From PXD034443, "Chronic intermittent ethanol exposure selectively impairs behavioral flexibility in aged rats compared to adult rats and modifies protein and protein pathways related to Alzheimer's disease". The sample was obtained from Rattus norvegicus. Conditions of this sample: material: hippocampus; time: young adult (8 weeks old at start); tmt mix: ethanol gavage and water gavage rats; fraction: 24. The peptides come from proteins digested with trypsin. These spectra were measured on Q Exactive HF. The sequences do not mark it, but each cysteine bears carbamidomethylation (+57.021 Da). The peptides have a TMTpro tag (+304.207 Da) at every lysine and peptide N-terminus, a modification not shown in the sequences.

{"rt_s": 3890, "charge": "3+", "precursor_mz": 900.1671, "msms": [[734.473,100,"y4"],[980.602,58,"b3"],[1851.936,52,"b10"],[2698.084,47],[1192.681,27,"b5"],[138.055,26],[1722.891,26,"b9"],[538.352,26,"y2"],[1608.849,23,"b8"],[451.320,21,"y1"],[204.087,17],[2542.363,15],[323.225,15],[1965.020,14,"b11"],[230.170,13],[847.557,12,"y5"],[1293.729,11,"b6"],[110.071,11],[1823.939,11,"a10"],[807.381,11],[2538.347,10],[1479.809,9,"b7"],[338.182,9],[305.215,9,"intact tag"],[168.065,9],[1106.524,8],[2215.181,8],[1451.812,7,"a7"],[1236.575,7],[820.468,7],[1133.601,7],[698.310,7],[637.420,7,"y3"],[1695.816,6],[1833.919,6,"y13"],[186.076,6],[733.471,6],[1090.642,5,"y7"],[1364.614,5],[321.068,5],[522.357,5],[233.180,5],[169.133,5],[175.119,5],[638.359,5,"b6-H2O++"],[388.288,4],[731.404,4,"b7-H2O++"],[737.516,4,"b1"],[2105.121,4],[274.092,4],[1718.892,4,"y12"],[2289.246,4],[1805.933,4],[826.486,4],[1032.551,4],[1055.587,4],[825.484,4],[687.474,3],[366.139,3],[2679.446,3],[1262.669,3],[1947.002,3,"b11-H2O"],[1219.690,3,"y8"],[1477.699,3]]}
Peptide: KQDPDTWENELPVSK (99%)
Modifications: only the fixed ones | Error: -0.0 ppm | Intensity explained: 58% | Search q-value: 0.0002 | Protein's organism: Rattus norvegicus